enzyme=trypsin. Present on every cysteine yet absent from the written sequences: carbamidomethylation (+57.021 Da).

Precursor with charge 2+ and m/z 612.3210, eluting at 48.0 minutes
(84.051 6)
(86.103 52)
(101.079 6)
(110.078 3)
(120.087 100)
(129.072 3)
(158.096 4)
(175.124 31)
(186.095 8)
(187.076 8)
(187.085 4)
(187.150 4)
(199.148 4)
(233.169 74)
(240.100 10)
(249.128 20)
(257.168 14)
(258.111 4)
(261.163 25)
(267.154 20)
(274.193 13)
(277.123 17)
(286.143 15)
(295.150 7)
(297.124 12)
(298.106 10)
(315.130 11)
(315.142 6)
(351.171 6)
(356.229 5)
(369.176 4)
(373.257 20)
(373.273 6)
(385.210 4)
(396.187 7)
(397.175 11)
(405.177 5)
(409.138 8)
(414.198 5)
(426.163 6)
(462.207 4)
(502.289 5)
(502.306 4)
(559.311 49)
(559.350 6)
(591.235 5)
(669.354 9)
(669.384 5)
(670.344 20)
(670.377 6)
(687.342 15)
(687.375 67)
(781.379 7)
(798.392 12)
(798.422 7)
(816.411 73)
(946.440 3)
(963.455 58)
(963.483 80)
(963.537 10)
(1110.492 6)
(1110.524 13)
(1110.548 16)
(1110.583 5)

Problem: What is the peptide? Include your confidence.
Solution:
#1 IFFEQGEVVR [99%]

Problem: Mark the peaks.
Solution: 175.124 = y1; 274.193 = y2; 373.257 = y3; 502.306 = y4; 559.311 = y5; 687.375 = y6; 816.411 = y7; 963.483 = y8; 1110.548 = y9; 261.163 = b2; 158.096 = y1-NH3; 257.168 = y2-NH3; 356.229 = y3-NH3; 669.354 = y6-H2O; 670.344 = y6-NH3; 798.422 = y7-H2O; 946.440 = y8-NH3; 233.169 = a2; 199.148 = internal VV; 240.100 = internal EQ-H2O; 249.128 = internal FE-CO; 258.111 = internal EQ; 277.123 = internal FE; 286.143 = internal GEV; 297.124 = internal EQG-H2O; 315.130 = internal EQG; 385.210 = internal GEVV; 405.177 = internal FEQ; 414.198 = internal QGEV

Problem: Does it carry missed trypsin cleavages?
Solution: None present.

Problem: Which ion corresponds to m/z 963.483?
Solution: The identity of the m/z 963.483 peak is y8: the last 8 residues (FEQGEVVR), charge 1+.

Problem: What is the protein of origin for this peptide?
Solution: Transcription termination/antitermination protein NusG (nusG, P55976, Helicobacter pylori), residues 120 to 129.